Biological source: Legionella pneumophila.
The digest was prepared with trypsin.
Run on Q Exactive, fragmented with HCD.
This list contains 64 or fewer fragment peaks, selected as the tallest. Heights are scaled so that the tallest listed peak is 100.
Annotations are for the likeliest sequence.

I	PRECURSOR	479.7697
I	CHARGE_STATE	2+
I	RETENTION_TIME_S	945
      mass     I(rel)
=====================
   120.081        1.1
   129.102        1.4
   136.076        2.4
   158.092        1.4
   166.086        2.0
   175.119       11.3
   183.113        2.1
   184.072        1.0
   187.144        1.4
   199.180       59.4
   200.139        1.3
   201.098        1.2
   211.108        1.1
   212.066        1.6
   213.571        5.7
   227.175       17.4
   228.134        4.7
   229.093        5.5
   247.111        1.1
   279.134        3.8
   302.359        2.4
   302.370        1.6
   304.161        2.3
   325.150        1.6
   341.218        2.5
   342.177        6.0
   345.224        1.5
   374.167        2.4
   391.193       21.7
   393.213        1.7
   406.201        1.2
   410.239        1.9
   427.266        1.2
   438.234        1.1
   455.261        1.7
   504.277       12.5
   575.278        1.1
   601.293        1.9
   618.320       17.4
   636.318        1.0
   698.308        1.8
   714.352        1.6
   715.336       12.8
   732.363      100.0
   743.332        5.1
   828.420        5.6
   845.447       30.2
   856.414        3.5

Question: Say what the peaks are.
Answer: 175.119 y1 +R, 304.161 y2 +E, 391.193 y3 +S, 504.277 y4 +I, 618.320 y5 +N, 732.363 y6 +N, 845.447 y7 +L, 227.175 b2 +IL, 341.218 b3 +N, 455.261 b4 +N, 158.092 y1-NH3, 374.167 y3-NH3, 601.293 y5-NH3, 714.352 y6-H2O, 715.336 y6-NH3, 828.420 y7-NH3, 438.234 b4-NH3, 199.180 a2, 427.266 a4, 200.139 internal-LN-CO, 201.098 internal-NN-CO, 228.134 internal-LN, 229.093 internal-NN, 342.177 internal-LNN

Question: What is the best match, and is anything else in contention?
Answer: ILNNISER
How sure: high, 99%
Other candidates: none found

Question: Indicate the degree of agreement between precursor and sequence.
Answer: Theory gives m/z 479.7694; the error is then +0.5 ppm.